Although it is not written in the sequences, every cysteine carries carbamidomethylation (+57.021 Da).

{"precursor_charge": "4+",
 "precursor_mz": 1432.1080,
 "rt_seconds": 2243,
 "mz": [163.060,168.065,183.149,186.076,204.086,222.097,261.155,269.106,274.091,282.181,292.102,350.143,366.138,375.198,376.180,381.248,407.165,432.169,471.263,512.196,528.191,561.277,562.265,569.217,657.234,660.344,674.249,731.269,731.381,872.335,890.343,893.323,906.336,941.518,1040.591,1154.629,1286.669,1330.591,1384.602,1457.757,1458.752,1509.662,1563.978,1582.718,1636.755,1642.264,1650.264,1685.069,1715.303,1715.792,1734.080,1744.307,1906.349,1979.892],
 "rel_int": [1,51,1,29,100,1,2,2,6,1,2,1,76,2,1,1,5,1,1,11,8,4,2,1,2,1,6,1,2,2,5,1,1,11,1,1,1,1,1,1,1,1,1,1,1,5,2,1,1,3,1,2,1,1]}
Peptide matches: unknown

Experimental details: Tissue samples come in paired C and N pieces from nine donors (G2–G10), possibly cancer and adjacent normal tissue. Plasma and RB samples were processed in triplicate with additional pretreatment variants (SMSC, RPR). Protein cleavage by trypsin. Precursors were fragmented using HCD.